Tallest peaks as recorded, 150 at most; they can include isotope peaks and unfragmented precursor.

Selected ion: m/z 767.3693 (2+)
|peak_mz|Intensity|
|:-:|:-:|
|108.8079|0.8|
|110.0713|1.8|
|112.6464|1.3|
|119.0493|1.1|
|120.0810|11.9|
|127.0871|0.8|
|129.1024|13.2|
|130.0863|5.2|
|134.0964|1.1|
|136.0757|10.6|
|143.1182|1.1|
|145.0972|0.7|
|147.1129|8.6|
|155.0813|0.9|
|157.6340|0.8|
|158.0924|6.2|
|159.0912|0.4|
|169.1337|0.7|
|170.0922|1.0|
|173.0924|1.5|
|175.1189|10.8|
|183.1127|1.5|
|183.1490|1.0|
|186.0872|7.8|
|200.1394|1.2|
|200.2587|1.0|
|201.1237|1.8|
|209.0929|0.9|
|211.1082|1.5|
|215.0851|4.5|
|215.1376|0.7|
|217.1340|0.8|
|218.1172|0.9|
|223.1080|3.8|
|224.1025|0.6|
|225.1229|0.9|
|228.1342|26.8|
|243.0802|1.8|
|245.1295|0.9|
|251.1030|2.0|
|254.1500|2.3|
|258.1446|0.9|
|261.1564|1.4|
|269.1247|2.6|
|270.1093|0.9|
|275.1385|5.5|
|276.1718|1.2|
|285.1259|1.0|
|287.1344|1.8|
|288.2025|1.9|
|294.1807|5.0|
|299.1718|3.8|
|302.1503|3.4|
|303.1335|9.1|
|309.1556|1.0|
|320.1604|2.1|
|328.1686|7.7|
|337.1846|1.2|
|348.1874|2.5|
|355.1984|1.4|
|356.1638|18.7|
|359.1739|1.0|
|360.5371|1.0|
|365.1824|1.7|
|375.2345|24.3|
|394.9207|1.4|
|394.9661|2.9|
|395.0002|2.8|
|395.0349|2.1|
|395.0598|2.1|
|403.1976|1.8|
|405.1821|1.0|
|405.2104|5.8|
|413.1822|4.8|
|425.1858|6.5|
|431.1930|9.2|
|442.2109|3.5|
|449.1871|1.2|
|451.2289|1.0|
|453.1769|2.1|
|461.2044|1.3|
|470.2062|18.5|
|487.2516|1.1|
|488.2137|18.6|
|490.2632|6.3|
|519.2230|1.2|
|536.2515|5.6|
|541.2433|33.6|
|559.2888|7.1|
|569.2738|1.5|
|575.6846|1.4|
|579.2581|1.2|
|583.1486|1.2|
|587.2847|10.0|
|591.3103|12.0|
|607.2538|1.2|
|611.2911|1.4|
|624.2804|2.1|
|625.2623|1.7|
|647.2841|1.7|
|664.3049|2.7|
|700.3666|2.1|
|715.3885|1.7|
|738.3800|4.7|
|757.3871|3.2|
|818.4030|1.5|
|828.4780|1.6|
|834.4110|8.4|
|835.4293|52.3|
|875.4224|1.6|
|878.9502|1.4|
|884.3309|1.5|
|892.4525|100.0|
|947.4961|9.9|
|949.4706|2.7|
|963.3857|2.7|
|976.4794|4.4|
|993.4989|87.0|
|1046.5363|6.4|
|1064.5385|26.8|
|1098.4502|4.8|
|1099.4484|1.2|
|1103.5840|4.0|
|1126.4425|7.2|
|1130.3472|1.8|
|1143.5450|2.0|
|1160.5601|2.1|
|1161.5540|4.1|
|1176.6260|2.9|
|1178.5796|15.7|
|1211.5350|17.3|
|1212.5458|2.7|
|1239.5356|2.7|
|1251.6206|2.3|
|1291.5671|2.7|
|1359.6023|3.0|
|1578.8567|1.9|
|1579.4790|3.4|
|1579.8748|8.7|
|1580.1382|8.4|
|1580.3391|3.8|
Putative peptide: C[Pyro-carbamidomethyl]VINATGPFTDSIR
ID confidence: 0.75
Could also be: none close
Neutral mass: 1532.724 Da
Peaks accounted for: 175.1189: y_1, 288.2025: y_2, 375.2345: y_3, 490.2632: y_4, 591.3103: y_5, 738.3800: y_6, 835.4293: y_7, 892.4525: y_8, 993.4989: y_9, 1064.5385: y_10, 1178.5796: y_11, 243.0802: b_2, 356.1638: b_3, 470.2062: b_4, 541.2433: b_5, 158.0924: y_1-NH3, 818.4030: y_7-NH3, 875.4224: y_8-NH3, 976.4794: y_9-NH3, 1160.5601: y_11-H2O, 1161.5540: y_11-NH3, 453.1769: b_4-NH3, 624.2804: b_6-H2O, 625.2623: b_6-NH3, 215.0851: a_2, 328.1686: a_3, 442.2109: a_4, 127.0871: GP-CO internal, 145.0972: AT-CO internal, 155.0813: GP internal, 173.0924: AT internal, 183.1127: SI-H2O internal, 186.0872: NA internal, 200.1394: IN-CO internal, 201.1237: SI internal, 217.1340: PF-CO internal, 228.1342: IN internal, 245.1295: PF internal, 269.1247: NAT-H2O internal, 287.1344: NAT internal, 299.1718: INA internal, 302.1503: GPF internal, 403.1976: TGPF internal, 461.2044: PFTD internal, 120.0810: F immonium

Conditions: Organism: Schistosoma mansoni. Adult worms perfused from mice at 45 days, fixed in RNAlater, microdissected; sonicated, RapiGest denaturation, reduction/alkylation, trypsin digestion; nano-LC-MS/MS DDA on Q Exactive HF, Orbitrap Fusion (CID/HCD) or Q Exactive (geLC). Experimental condition: material: esophageal fragment; time: adult, 45 days after mouse infection. Protein digestion was performed with trypsin.